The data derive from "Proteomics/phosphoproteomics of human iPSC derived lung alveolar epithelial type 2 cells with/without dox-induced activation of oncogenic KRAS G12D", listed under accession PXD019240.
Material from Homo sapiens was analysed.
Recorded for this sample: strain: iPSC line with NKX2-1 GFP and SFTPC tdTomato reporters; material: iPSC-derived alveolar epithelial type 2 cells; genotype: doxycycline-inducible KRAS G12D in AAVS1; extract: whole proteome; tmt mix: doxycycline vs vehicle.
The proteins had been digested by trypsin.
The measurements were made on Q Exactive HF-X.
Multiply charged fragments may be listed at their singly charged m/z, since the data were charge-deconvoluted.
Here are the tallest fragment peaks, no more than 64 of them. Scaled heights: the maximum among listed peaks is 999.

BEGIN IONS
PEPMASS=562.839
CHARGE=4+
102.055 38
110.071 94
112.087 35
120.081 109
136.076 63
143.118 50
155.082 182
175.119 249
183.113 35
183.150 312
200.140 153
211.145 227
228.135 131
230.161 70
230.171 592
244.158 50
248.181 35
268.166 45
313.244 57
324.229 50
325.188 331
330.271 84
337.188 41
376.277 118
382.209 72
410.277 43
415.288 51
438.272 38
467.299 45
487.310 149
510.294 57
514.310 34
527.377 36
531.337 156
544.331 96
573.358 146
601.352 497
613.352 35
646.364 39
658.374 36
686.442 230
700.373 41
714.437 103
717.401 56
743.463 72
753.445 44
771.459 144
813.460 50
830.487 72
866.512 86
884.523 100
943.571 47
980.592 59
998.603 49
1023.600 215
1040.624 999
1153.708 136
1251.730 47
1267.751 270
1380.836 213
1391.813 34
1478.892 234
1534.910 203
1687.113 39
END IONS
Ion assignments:
  1040.624 y9
  230.171 cleaved tag
  601.352 b4
  325.188 internal PLN
  183.150 internal PL-CO
  1267.751 y11
  175.119 y1
  686.442 a5
  211.145 internal PL
  1023.600 y9-NH3
  1380.836 y12
  1534.910 y14
  155.082 internal GP
  531.337 y4
  200.140 internal LN-CO
  487.310 b2
  573.358 a4
  771.459 b6
  1153.708 y10
  228.135 internal LN
  714.437 b5
  544.331 b3
  330.271 a1
  830.487 y7
  382.209 internal GPLN
  743.463 a6
  510.294 internal PLLAD
  717.401 y6
  813.460 y7-NH3
  244.158 b2^2
  324.229 internal IPL
  943.571 y8
  268.166 internal LGP
  753.445 b6-H2O
  700.373 y6-NH3
  646.364 y5
  102.055 immonium E
  438.272 internal PLNI
  112.087 immonium R-NH3
  514.310 y4-NH3
Likeliest peptide: [TMT6plex]-KEGGLGPLNIPLLADVTRR (good)
Theoretical neutral mass: 2247.3266 Da
Share of listed intensity explained: 81%
Bond coverage: 15 of 18
Protein: Peroxiredoxin-2 (PRDX2, P32119)
Taxon: Homo sapiens
Observed mass: 2247.327 Da
Order taken from the database: K1-E2, V16-R18